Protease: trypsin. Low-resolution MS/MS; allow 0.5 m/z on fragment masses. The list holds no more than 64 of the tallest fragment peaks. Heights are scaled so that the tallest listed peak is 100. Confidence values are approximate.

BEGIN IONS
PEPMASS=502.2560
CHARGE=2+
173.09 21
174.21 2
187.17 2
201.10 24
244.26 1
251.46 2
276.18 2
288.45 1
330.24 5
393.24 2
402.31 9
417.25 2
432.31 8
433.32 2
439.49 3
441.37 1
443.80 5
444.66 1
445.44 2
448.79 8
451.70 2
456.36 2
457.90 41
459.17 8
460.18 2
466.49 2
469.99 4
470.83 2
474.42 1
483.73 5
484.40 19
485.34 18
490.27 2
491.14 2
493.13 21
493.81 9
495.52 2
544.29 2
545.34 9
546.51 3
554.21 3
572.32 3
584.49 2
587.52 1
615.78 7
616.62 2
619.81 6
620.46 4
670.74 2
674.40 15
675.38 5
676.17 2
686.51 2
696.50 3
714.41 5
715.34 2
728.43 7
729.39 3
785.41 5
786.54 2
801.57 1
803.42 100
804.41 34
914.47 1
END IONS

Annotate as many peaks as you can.
173.09	a2
201.10	b2 or y2-H2O
276.18	y3
330.24	b3
402.31	y7++
432.31	y4
433.32	y4 13C
457.90	b8++
459.17	b4
460.18	b4 13C
493.13	p-H2O++
545.34	y5
546.51	y5 13C
572.32	b5
674.40	y6
675.38	y6 13C
728.43	b6
729.39	b6 13C
803.42	y7
804.41	y7 13C
914.47	b8

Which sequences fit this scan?
TVEEIRGEA (99%)

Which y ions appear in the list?
y3, y4, y5, y6 and y7.

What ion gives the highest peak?
At m/z 803.42 the ion is y7, which denotes the last 7 residues (EEIRGEA), charge 1+.